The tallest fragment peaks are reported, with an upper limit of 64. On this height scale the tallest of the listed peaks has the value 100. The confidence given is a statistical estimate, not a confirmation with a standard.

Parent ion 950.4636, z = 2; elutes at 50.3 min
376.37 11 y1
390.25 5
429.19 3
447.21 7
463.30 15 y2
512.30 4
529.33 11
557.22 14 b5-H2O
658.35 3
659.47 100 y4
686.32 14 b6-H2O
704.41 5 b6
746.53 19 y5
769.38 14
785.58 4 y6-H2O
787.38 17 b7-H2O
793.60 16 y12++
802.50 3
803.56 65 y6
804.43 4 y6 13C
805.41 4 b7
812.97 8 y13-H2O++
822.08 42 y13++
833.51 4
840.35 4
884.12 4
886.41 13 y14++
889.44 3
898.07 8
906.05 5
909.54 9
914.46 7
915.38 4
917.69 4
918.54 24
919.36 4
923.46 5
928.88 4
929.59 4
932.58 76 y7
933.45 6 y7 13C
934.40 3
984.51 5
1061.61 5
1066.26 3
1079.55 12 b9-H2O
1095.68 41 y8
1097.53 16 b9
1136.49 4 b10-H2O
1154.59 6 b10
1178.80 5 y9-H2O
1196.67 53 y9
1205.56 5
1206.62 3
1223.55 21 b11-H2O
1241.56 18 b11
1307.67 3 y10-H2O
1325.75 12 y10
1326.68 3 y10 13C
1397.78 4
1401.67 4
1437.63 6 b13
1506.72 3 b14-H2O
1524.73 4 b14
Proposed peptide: EQGPYETYEGSPVSK[TMT6plex], 99%
Elemental formula: C81[13C]4H127N18[15N]O30
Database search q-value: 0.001
Source protein: Ribonucleoside-diphosphate reductase large subunit (RRM1, P23921)
Location: 549-563
Species: Homo sapiens

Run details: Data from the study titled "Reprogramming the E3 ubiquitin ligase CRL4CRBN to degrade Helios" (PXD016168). organism=Homo sapiens. Conditions of this sample: run type: fraction series; strain: Jurkat; material: cells; health: T-cell acute lymphoblastic leukemia cell line; time: 4 hours; tmt channels: vehicle (DMSO) x3, ALV1 1 µM, ALV2 1 µM; fraction: 14. Protein digestion was performed with trypsin. Data were collected with CID fragmentation on Orbitrap Fusion Lumos. Fragments were measured at unit resolution, so match them within 0.5 m/z.